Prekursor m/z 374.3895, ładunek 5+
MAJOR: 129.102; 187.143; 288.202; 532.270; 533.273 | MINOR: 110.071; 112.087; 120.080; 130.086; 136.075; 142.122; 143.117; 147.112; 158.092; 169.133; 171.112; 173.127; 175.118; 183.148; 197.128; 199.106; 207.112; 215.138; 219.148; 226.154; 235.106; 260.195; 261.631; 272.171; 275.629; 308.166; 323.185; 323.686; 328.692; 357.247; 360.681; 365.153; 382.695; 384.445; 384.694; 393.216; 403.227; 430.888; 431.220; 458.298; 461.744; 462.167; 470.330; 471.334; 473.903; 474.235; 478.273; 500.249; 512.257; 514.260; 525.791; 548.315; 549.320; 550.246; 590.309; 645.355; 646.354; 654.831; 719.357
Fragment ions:
| m/z | ion |
|---|---|
| 175.118 | y1 |
| 272.171 | y2 |
| 328.692 | y5 2+ |
| 393.216 | y6 2+ |
| 461.744 | y7 2+ |
| 308.166 | y7 3+ |
| 525.791 | y8 2+ |
| 590.309 | y9 2+ |
| 654.831 | y10 2+ |
| 719.357 | y11 2+ |
| 512.257 | y12 3+ |
| 235.106 | b2 |
| 431.220 | b4 |
| 158.092 | y1-NH3 |
| 207.112 | a2 |
| 514.260 | internal EERV |
| 110.071 | imm. H |
| 112.087 | imm. R-NH3 |
| 120.080 | imm. F |
What it could be: {"SFVPEEEKHEERVPR": "99%"}
Modifications: none
Theoretical neutral mass: 1866.9224 Da
Explained intensity: 26%
Protein match: PHD finger protein 14 (PHF14, O94880)
Observed mass: 1866.911 Da

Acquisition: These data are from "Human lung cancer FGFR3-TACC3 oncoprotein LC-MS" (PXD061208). Sample source (organism): Homo sapiens. Sample conditions: strain: A549; material: cell lysate immunoprecipitate; extract: anti-FLAG immunoprecipitation. Enzyme used for proteolysis: trypsin. These are HCD spectra acquired on Orbitrap Exploris 480.